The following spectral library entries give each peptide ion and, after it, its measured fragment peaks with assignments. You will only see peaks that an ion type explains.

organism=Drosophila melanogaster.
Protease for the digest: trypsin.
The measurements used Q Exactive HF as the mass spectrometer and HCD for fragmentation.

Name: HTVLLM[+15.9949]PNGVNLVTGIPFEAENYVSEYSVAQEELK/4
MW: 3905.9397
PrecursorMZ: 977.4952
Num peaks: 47
371.229 6 y(3)-H2O
374.171 20 internal-PFE
389.240 6 y(3)
445.208 16 internal-PFEA
451.268 10 b(4)
482.237 14 internal-PNGVN
490.255 7 b(9)++
518.284 16 y(4)
539.793 8 b(10)++
564.352 19 b(5)
574.250 20 internal-PFEAE
595.323 9 internal-PNGVNL
596.813 18 b(11)++
644.846 14 b(12)-NH3++
646.344 22 y(5)
653.355 100 b(12)++
688.293 19 internal-PFEAEN
693.379 6 b(6)-H2O
702.890 12 b(13)++
711.388 70 b(6)
717.380 51 y(6)
744.409 6 b(14)-H2O++
753.416 8 b(14)++
772.919 15 b(15)-H2O++
781.921 6 b(15)++
816.453 23 y(7)
903.481 50 y(8)
922.475 9 b(8)
979.506 10 b(9)
1066.546 41 y(9)
1078.577 23 b(10)
1108.023 9 y(19)-NH3++
1116.529 28 y(19)++
1192.620 26 b(11)
1195.591 21 y(10)
1264.621 7 y(11)-H2O
1282.621 100 y(11)
1305.702 23 b(12)
1381.689 38 y(12)
1404.774 11 b(13)
1544.759 17 y(13)
1562.846 10 b(15)
1658.813 17 y(14)
1675.929 23 b(16)
1787.852 9 y(15)
1858.894 10 y(16)
2232.036 10 y(19)
Assignment confidence: confident

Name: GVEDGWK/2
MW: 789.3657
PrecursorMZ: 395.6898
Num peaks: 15
72.082 25 Imm-V
84.046 2 Imm-E-H2O
84.082 6 Imm-K-NH3
102.055 6 Imm-E
129.103 100 a(2)
130.087 5 y(1)-NH3
147.114 13 y(1)
157.098 15 b(2)
159.092 8 Imm-W
302.098 5 internal-EDG
333.194 4 y(2)
390.215 14 y(3)
505.244 7 y(4)
616.274 7 y(5)-H2O
634.286 15 y(5)
Assignment confidence: confident

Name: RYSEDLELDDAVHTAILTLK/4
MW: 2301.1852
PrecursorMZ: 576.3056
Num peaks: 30
197.130 3 internal-LT-H2O
201.123 5 internal-DL-CO
215.139 5 internal-LT
229.120 3 internal-DL
231.060 3 internal-DD
243.133 4 internal-LE
260.197 6 y(2)
302.098 6 internal-DDA
361.246 5 y(3)
448.783 7 y(8)++
474.330 4 y(4)
533.832 4 y(10)++
536.248 10 b(4)
587.411 3 y(5)
591.348 7 y(11)++
634.253 4 b(5)-NH3
639.863 3 y(12)-H2O++
648.865 14 y(12)++
651.274 100 b(5)
658.454 5 y(6)
705.407 15 y(13)++
759.497 14 y(7)
761.422 6 y(14)-NH3++
764.359 35 b(6)
769.929 4 y(14)++
865.408 7 a(7)
876.385 4 b(7)-NH3
893.403 36 b(7)
896.559 24 y(8)
995.630 3 y(9)
Assignment confidence: confident